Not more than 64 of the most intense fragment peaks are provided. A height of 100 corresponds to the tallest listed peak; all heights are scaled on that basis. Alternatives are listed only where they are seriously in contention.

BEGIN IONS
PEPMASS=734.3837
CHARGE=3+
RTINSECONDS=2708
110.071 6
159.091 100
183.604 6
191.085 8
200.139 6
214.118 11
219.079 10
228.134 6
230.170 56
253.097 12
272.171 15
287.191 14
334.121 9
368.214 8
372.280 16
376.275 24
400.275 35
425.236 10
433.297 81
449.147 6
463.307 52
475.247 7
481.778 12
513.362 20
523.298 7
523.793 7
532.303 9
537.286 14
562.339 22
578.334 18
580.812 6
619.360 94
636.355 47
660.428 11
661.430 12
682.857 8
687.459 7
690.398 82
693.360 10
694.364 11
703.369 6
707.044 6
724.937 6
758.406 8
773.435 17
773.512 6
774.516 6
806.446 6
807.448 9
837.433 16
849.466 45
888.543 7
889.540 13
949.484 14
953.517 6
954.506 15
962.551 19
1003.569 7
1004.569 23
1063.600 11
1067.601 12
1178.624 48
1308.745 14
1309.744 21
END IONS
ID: [TMT6plex]-SGYVVNLTDWM[Oxidation]AGEGK[TMT6plex]
Confidence: high
PTMs: a TMT 6/10/11-plex tag on the N-terminus, oxidation on M11 and a TMT 6/10/11-plex tag on K16
Molecular formula: C92[13C]8H155N21[15N]2O30S
Mass error: +2.4 ppm
Bonds covered: 12 of 15
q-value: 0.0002
Fragment matches:
y(1) 376.275
y(2) 433.297
y(3) 562.339
y(4) 619.360
y(5) 690.398
y(6) 837.433
b(3) 537.286
b(4) 636.355
b(6) 849.466
b(7) 962.551
b(8) 1063.600
b(9) 1178.624
y(6)-CH4SO 773.435
int M[Oxidation]A-CO 191.085
int NL-CO 200.139
int VN 214.118
int M[Oxidation]A 219.079
int NL 228.134
int WM[Oxidation] 334.121
int DWM[Oxidation] 449.147
imm(W) 159.091
intact tag 230.170
Probable second peptide in the scan: [TMT6plex]-GIIFIDDSK[TMT6plex] (2+, m/z 733.44): b(2) 400.275, y(2) 463.307, b(3) 513.362, y(3) 578.334, b(4) 660.428, y(4) 693.360, b(5) 773.512, y(5) 806.446, b(6) 888.543, y(6) 953.517, b(7) 1003.569

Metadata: Sample origin: Oceanidesulfovibrio marinus. Experimental condition: run type: fraction series; strain: CS1; material: cells. The proteins underwent trypsin digestion. Spectra were acquired by HCD fragmentation; the instrument was Q Exactive Plus.